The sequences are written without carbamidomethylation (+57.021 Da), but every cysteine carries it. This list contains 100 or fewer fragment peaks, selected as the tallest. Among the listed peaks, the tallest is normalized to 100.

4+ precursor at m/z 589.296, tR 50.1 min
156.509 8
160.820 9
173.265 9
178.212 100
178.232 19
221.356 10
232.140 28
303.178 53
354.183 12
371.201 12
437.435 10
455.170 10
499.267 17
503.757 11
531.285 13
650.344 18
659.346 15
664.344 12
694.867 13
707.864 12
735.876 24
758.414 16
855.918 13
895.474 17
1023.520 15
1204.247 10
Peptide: K[+114.0429]QQQQEGNYLQHVQLDQR
Confidence: 0.99
Modified residues: a diglycine remnant of ubiquitin on K1
Elemental formula: C98H156N34O34
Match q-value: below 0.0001
Protein: RanBP-type and C3HC4-type zinc finger-containing protein 1 (RBCK1, Q9BYM8)
Neutral mass: 2353.155 Da
Peak annotations: 303.178 (y2), 354.183 (b2-NH3), 371.201 (b2), 499.267 (b3), 503.757 (y8-NH3^2+), 531.285 (y4), 650.344 (y10^2+), 659.346 (y5), 735.876 (y12^2+), 758.414 (y6), 855.918 (y14-NH3^2+), 895.474 (y7), 1023.520 (y8)

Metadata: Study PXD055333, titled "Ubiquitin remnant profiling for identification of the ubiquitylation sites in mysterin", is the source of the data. Organism(s): Homo sapiens. Sample conditions: strain: HEK293T; material: cells; genotype: mysterin RING finger and RZ finger mutant (H4014N/H4509A) overexpression; extract: K-ε-GG ubiquitin remnant peptide enrichment. The proteins were cleaved with trypsin. For these measurements the instrument was Orbitrap Fusion Lumos and fragmentation was done by HCD.